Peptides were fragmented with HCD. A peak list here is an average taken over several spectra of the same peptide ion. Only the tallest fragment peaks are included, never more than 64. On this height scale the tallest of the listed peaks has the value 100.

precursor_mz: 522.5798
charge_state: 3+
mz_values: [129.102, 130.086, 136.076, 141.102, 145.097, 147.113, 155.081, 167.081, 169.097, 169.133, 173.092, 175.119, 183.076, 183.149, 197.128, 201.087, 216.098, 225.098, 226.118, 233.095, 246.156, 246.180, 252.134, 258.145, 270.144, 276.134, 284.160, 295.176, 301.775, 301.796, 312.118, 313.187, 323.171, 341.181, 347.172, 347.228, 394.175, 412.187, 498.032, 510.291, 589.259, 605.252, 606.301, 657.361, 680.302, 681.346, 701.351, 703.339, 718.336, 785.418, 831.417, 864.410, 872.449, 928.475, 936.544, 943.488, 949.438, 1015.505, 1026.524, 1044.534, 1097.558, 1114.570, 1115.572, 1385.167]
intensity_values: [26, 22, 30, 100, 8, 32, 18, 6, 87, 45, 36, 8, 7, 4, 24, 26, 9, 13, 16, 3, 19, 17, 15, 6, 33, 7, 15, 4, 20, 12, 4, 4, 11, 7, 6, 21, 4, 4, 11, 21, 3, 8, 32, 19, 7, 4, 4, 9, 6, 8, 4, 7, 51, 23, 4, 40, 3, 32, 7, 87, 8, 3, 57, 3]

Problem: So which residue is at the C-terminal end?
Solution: Lysine [K].

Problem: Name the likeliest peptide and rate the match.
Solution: TAT[+79.9663]PATASQFYTVK [good]

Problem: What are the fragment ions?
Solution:
y1	147.113
y2	246.180
y3	347.228
y4	510.291
y5	657.361
y6	785.418
y7	872.449
y8	943.488
y9	1044.534
y10	1115.572
b2	173.092
y1-H2O	129.102
y1-NH3	130.086
y9-H2O	1026.524
y10-H2O	1097.558
b2-H2O	155.081
a2	145.097
internal PA-CO	141.102
internal PA	169.097
internal SQ	216.098
internal PAT-H2O	252.134
internal PAT	270.144
internal QF	276.134
internal PATA	341.181
internal FYT-H2O	394.175
internal FYT	412.187
imm(Y)	136.076